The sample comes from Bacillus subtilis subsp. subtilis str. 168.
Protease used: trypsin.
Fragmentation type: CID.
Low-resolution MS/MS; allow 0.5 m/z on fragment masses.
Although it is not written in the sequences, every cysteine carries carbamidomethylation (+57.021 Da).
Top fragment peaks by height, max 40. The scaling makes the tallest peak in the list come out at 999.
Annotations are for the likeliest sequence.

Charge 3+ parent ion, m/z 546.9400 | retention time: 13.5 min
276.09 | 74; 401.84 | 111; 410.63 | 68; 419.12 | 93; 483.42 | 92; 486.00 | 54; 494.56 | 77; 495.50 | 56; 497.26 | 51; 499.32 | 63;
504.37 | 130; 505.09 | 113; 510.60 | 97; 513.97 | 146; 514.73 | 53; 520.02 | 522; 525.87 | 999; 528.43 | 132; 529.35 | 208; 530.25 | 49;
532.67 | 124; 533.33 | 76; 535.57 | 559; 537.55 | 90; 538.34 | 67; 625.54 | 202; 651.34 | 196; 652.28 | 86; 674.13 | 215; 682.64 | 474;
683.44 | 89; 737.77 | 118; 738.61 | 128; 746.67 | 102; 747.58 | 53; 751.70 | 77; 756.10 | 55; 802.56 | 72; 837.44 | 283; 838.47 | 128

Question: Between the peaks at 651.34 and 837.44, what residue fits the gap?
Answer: The gap equals 186.10 and corresponds to tryptophan (W), which has a residue mass of 186.08.

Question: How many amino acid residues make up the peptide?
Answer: Number of residues: 13.

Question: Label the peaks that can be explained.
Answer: 504.37 (y4), 651.34 (y5 +F), 837.44 (y6 +W), 483.42 (y7^2 +K), 532.67 (y8^2 +V), 746.67 (y12^2), 802.56 (b7), 401.84 (b7^2), 419.12 (y6^2 or a4), 625.54 (y10^2 or b10^2), 682.64 (y11^2 or b11^2), 652.28 (y5 iso1), 838.47 (y6 iso1)

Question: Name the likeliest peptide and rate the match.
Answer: M(ox)QNGKVKWFNNEK
Confidence: very strong, 99%

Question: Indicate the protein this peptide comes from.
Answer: Cold shock protein CspD (cspD, P51777), residues 1 to 13.

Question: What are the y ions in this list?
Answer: y4, y5, y6, y7, y8 and y12.

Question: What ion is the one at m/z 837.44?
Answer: mz=837.44; ion=y6; description=the last 6 residues (WFNNEK), charge 1+

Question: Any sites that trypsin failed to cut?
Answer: Yes; the enzyme missed 2, after K5 and K7.